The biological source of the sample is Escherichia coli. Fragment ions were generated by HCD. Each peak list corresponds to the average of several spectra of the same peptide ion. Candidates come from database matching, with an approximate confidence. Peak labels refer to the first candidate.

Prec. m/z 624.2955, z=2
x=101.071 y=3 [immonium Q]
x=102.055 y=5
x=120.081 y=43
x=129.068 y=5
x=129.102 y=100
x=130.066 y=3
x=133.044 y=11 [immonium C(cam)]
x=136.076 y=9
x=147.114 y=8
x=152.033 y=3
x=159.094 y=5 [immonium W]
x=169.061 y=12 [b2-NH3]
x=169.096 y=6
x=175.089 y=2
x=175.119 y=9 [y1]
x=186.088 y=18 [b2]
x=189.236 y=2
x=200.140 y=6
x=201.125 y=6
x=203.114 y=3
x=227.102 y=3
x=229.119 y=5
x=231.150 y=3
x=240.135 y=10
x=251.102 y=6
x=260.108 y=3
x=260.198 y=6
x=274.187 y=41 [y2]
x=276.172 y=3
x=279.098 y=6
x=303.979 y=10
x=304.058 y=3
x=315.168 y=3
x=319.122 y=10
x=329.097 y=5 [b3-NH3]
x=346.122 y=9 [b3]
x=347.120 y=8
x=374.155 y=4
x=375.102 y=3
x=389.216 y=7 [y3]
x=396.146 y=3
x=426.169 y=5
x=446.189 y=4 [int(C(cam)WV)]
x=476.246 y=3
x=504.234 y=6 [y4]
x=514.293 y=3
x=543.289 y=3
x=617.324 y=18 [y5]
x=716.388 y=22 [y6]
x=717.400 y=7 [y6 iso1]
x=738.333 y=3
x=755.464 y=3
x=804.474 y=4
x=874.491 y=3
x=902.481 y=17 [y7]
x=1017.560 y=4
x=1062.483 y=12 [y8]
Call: GQC(cam)WVIDDVR 0.99
Elemental formula: C53H82N16O17S | Monoisotopic mass: 1246.5765 Da | Share of listed intensity explained: 39% | Bond coverage: 8 of 9 | Protein's organism: Escherichia coli | Order not shown by the fragments: G1-Q2